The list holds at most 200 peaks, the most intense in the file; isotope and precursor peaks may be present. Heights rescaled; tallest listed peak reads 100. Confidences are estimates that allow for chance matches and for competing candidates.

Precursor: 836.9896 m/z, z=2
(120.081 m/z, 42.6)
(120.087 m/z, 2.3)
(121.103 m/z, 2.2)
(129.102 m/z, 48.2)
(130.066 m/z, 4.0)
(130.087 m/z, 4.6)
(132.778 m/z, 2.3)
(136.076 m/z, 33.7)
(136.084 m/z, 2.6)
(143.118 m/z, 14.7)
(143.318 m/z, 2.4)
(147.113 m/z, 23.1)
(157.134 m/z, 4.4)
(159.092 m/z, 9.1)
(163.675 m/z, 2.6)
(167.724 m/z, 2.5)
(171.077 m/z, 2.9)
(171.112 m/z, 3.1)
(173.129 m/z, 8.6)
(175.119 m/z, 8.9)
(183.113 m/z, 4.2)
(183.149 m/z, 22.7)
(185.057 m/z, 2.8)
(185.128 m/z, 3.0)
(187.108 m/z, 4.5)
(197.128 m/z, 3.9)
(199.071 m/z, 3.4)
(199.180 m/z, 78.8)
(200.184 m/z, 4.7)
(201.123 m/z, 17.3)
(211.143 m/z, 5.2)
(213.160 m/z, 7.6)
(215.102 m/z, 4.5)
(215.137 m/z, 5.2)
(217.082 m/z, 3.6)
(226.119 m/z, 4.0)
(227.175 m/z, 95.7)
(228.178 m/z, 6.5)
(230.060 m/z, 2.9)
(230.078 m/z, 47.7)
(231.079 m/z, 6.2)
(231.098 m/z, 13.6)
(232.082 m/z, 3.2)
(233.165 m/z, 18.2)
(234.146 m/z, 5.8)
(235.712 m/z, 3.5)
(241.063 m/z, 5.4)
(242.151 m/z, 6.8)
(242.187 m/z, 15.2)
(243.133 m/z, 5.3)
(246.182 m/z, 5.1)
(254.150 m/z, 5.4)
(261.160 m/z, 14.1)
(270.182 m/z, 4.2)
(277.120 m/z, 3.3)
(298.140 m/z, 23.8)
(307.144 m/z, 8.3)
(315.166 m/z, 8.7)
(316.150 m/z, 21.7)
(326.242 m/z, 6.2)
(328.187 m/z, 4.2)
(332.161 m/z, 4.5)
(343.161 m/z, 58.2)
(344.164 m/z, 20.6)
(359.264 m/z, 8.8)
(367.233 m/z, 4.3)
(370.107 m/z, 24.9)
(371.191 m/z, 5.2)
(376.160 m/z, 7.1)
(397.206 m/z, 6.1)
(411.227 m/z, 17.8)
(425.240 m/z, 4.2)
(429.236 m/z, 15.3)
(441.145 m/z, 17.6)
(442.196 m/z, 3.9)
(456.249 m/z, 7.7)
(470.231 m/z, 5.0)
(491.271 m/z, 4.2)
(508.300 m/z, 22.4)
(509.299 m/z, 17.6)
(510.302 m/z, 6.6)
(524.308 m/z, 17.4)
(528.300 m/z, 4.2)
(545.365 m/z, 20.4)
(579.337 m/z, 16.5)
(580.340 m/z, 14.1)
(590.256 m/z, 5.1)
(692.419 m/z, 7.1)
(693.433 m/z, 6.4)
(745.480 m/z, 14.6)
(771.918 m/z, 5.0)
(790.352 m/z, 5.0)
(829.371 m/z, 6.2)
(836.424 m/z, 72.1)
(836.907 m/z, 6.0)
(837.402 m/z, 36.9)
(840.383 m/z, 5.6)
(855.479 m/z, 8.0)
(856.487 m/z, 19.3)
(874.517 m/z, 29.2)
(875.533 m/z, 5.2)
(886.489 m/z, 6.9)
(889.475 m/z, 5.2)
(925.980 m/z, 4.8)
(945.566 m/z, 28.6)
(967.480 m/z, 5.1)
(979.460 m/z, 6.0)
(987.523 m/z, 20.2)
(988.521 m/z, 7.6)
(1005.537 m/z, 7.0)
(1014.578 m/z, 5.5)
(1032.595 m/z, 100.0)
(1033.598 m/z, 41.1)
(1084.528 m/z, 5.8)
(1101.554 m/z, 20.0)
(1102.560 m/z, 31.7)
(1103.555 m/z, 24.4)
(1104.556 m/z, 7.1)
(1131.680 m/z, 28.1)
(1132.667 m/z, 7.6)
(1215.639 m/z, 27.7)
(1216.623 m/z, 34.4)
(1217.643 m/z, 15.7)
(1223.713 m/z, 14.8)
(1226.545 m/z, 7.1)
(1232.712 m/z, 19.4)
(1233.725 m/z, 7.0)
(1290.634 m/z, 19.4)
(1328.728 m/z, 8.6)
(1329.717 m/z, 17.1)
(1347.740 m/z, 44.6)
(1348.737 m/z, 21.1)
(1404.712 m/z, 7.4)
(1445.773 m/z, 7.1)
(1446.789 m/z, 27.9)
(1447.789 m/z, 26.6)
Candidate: LIVDTVSAESLSVLVK (confidence 0.99)
Modified residues: none | Precursor error: -0.7 ppm | Cleavages seen: 13 of 15 | Protein: Alanine--tRNA ligase, mitochondrial (AARS2, Q5JTZ9) | Taxon: Homo sapiens | Order not fixed by the main ion series: S10-L11
Labelled peaks: 129.102 [y1-H2O], 130.087 [y1-NH3], 147.113 [y1], 199.180 [a2], 200.184 [a2 M+1], 227.175 [b2], 228.178 [b2 M+1], 246.182 [y2], 298.140 [int(VDT-H2O)], 316.150 [int(VDT)], 326.242 [b3], 328.187 [int(IVD)], 359.264 [y3], 429.236 [int(IVDT)], 524.308 [b5-H2O], 545.365 [y5], 745.480 [y7], 874.517 [y8], 945.566 [y9], 1014.578 [y10-H2O], 1032.595 [y10], 1033.598 [y10 M+1], 1131.680 [y11], 1215.639 [b12], 1232.712 [y12], 1233.725 [y12 M+1], 1329.717 [y13-H2O], 1347.740 [y13], 1348.737 [y13 M+1], 1446.789 [y14], 1447.789 [y14 M+1]
Probably co-isolated: DNLLLDMYLAPHVR [z=2] - 175.119 [y1], 230.078 [b2], 343.161 [b3], 456.249 [b4], 508.300 [y4], 579.337 [y5], 692.419 [y6], 855.479 [y7], 1101.554 [y9]

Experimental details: The sample is from Homo sapiens. Recorded for this sample: run type: fraction series; strain: Hep3B; material: cells; health: hepatocellular carcinoma; method: Q Exactive, data-dependent LC-MS/MS; fraction: fraction 13. Ions fragmented via HCD.